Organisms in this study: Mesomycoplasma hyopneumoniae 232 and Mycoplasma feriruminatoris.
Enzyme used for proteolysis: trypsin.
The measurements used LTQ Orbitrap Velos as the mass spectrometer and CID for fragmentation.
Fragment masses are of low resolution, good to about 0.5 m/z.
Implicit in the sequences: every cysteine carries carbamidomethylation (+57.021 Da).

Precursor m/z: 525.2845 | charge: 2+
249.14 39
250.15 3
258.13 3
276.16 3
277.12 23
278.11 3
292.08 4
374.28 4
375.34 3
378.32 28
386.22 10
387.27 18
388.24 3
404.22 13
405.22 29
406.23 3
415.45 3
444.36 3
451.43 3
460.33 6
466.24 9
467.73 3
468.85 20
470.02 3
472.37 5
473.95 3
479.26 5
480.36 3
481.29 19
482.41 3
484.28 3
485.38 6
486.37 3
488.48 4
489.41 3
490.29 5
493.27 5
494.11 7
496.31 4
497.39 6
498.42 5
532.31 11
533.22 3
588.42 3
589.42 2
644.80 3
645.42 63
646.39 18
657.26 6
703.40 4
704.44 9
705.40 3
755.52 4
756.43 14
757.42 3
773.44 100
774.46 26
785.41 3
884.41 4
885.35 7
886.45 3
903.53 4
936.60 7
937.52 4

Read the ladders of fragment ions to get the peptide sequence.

For precursor m/z 525.2845 and charge 2+: neutral mass 1048.554 Da.

y ladder as read from the C-terminus, with water plus a proton (19.018) as the base:
y2 276.16: +257.14 = a gap that may be A + W, or C(+57.02) + P, or E + K/Q, or R + T (this step gives no order)
y3 404.22: +128.06 = K/Q
y4 532.31: +128.09 = K/Q
y5 645.42: +113.11 = L/I
y6 773.44: +128.02 = K/Q
y7 936.60: +163.16 = Y
Beyond the last y ion, up to the whole peptide (MH+): 112.96 = L/I

From a start of one proton (1.007), the b ions read from the N-terminal end:
b2 277.12: +276.11 = a gap that may be E + F, or E + M(+15.99), or L/I + Y (this step gives no order)
b3 405.22: +128.10 = K/Q
b5 646.39: +241.17 = a gap that may be K/Q + L/I (this step gives no order)
b6 774.46: +128.07 = K/Q
b7 903.53: +129.07 = E
Step from the final b ion to the whole peptide (MH+ - H2O): 128.02 = K/Q

The matched sequence, LYQIQQEK, has a theoretical mass of 1048.555 Da. Telling L from I or K from Q takes more than these masses.

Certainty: 99%
Peak labels: a2 at 249.14, y2 at 276.16, b2 at 277.12, y6-H2O(2+) at 378.32, y3-H2O at 386.22, b3-H2O or y6(2+) at 387.27, y3 at 404.22, b3 at 405.22, b3 iso1 at 406.23, y7(2+) at 468.85, a4 at 490.29, y4 at 532.31, y4 iso1 at 533.22, y5 at 645.42, b5 at 646.39, y6-H2O at 755.52, b6-H2O or y6-NH3 at 756.43, y6 at 773.44, b6 at 774.46, b7 at 903.53, y7 at 936.60, y7 iso1 at 937.52